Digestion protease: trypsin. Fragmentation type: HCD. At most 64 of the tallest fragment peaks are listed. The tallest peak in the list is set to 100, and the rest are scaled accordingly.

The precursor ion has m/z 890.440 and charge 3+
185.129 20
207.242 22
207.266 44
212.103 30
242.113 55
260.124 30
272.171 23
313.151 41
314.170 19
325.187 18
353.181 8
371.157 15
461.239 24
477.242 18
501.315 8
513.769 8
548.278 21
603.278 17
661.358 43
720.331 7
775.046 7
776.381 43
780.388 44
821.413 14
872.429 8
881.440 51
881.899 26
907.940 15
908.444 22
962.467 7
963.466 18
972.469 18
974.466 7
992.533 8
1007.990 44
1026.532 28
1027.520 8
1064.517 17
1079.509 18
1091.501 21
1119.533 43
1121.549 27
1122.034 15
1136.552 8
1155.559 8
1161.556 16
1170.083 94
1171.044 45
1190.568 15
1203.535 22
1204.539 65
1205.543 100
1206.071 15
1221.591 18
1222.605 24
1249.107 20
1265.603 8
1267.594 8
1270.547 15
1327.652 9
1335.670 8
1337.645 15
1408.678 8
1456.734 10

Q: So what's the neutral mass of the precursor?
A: That works out to 2668.298 Da: (m/z − 1.00728) × 3.

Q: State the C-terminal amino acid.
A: Arginine, symbol R.

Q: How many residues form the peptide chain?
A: The peptide is 26 residues long.

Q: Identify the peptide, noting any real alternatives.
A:
  TASAPNLAETEKETAEHLDLAGASSR | 0.99

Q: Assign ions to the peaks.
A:
| m/z | ion |
|---|---|
| 1170.083 | y22²⁺ |
| 242.113 | b3-H2O |
| 1007.990 | y19²⁺ |
| 661.358 | y7 |
| 776.381 | y8 |
| 313.151 | b4-H2O |
| 212.103 | internal PN |
| 260.124 | b3 |
| 1026.532 | y10 |
| 1121.549 | y21²⁺ |
| 881.899 | b17-H2O²⁺ |
| 908.444 | y17²⁺ iso1 |
| 548.278 | y6 |
| 185.129 | internal LA |
| 1249.107 | y24²⁺ |
| 314.170 | internal LAE |
| 325.187 | internal PNL |
| 477.242 | y5 |
| 963.466 | y18-H2O²⁺ |
| 972.469 | y18²⁺ |
| 1064.517 | y20²⁺ |
| 1161.556 | y22-NH3²⁺ |
| 907.940 | y17²⁺ |
| 1327.652 | y13 |
| 513.769 | y10²⁺ |
| 1155.559 | y11 |
| 720.331 | y14-NH3²⁺ |

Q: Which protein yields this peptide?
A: Liprin-beta-1 (PPFIBP1, Q86W92), residues 538 to 563.

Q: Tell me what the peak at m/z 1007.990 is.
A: Peak at m/z 1007.990, assigned y19²⁺: the last 19 residues (AETEKETAEHLDLAGASSR), charge 2+.

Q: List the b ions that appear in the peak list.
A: b3.